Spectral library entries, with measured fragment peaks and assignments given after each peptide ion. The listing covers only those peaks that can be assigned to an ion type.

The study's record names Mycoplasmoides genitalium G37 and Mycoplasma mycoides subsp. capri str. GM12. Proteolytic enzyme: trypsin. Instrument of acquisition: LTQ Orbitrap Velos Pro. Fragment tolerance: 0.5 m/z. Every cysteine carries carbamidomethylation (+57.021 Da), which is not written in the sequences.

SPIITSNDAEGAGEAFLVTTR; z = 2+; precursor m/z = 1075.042
377.17	191	y3
589.42	207	y5
736.51	358	y6
807.51	309	y7
926.52	191	y18++
993.60	999	y9
1028.52	214	b10
1057.52	241	a11
1064.69	164	y10
1121.69	999	y11
1250.69	511	y12
1321.69	390	y13
1413.61	177	b15
1436.69	186	y14
1550.86	235	y15
1560.78	296	b16
1637.87	419	y16
1673.87	207	b17
1738.87	427	y17
1754.95	191	b18-H2O
1772.95	610	b18
1851.86	179	y18
Probability: 99%

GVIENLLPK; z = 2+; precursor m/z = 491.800
226.20	50	y2-H2O
244.13	470	y2
357.29	177	y3
358.33	34	y3 M+1
399.32	107	b4
413.87	962	y7++
470.31	70	y4
482.62	96	parent-H2O++
584.46	178	y5
585.57	33	y5 M+1
608.33	50	b6-H2O
609.33	141	b6-NH3
626.37	213	b6
627.43	38	b6 M+1
713.49	574	y6
714.64	66	y6 M+1
722.46	769	b7-NH3
723.49	129	b7-NH3 M+1
739.47	515	b7
740.62	129	b7 M+1
826.58	999	y7
836.65	29	b8
Probability: 99%